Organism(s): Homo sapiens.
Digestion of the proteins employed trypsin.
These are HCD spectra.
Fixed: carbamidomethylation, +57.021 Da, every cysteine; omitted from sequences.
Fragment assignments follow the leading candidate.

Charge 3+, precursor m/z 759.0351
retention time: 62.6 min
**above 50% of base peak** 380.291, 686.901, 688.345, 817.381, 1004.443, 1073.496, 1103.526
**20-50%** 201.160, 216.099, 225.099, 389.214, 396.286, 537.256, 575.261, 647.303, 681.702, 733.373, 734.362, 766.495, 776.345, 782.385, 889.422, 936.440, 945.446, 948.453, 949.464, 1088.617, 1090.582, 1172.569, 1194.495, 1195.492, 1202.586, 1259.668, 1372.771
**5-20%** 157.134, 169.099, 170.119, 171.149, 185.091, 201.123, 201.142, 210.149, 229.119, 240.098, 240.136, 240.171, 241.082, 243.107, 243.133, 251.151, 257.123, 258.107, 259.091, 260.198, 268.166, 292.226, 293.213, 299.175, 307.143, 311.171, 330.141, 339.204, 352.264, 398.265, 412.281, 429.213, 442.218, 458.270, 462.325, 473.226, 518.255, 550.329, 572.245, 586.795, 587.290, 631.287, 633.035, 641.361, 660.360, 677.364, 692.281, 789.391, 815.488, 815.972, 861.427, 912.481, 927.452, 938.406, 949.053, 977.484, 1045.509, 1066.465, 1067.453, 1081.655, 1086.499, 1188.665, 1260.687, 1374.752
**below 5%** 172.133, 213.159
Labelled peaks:
mz,ion
389.214,y3+
518.255,y4+
647.303,y5+
776.345,y6+
889.422,y7+
1004.443,y8+
1103.526,y9+
1202.586,y10+
575.261,b5+
688.345,b6+
817.381,b7+
945.446,b8+
473.226,b8++
1073.496,b9+
537.256,b9++
1172.569,b10+
586.795,b10++
1086.499,y9-NH3+
927.452,b8-H2O+
789.391,a7+
1045.509,a9+
Call: ARMSELEQQVVDLEEENQK (0.99)
Precursor mass error: +1.6 ppm; Explained intensity: 38%; Backbone bonds with an ion: 12 of 18; Protein match: X-box-binding protein 1 (XBP1, P17861); Protein positions: 93-111; Protein's organism: Homo sapiens; Measured neutral mass: 2274.083 Da